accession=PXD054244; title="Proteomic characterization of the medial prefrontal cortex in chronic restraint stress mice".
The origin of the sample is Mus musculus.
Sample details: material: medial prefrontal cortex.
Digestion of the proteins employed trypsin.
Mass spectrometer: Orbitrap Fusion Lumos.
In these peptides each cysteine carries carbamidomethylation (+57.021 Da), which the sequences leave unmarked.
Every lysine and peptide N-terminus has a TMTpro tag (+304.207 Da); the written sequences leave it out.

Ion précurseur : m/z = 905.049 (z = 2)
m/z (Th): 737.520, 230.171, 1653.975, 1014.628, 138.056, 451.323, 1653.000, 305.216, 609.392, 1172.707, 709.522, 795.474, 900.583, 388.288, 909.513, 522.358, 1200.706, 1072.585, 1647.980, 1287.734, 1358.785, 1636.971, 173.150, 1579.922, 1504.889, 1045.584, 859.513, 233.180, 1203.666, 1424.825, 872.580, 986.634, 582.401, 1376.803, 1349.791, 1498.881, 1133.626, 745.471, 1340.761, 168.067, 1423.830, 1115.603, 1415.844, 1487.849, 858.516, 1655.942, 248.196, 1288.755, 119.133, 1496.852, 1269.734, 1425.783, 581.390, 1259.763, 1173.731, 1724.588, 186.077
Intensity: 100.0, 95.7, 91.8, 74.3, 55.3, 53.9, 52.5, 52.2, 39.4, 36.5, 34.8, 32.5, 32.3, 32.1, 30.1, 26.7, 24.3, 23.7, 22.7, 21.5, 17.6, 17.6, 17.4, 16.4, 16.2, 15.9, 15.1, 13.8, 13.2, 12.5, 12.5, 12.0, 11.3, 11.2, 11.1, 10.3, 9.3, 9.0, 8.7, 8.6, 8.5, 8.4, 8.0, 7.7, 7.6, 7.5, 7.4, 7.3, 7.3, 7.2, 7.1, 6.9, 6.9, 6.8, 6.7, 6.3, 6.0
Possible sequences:
1) KYNWSAK, near certain, 99%
Modifications: only the fixed ones | Formula: C66[13C]21H136N14[15N]6O20 | Share of listed intensity explained: 49% | Bond coverage: 6 of 6 | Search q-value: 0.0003 | Species: Mus musculus | Stretches of unproven order: none
Peak identities:
451.323,y1
522.358,y2
609.392,y3
795.474,y4
909.513,y5
1072.585,y6
737.520,b1
900.583,b2
1014.628,b3
1200.706,b4
1287.734,b5
1358.785,b6
1269.734,b5-H2O
1340.761,b6-H2O
709.522,a1
872.580,a2
986.634,a3
1172.707,a4
305.216,tag ion